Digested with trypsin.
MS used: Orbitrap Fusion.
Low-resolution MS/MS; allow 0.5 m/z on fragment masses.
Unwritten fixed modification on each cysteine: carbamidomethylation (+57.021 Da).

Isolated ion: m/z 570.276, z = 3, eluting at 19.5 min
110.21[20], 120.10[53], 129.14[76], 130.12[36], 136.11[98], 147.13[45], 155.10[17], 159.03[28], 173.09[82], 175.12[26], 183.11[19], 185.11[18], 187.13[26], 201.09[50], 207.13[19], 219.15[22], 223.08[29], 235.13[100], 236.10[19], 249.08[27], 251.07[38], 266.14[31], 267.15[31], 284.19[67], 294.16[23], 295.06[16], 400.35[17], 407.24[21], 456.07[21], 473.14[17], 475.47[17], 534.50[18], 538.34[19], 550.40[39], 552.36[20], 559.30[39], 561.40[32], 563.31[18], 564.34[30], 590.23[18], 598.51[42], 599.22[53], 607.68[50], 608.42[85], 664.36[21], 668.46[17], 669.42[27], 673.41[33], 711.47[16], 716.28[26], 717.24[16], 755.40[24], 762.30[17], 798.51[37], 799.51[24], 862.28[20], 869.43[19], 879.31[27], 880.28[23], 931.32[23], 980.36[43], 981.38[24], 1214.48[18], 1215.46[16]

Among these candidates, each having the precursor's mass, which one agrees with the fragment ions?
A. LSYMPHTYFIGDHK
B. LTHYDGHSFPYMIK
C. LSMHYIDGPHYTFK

A, that is, LSYMPHTYFIGDHK. Matched b and y ions: 12 for A, 4 for B and 5 for C.

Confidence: 99%
Matched peaks:
y1: 147.13
y2: 284.19
y4: 456.07
y6: 716.28
y7: 879.31
y7^3: 294.16
y8: 980.36
y9^2: 559.30
y10: 1214.48
y10^2: 607.68
y11^2: 673.41
y13^2: 798.51
b2: 201.09
y1-18: 129.14
y2-18: 266.14
y5-17: 552.36
y11-18^2: 664.36
b2-18: 183.11
a2: 173.09
immonium H: 110.21
immonium F: 120.10
immonium Y: 136.11
y8 isotope: 981.38
y10 isotope: 1215.46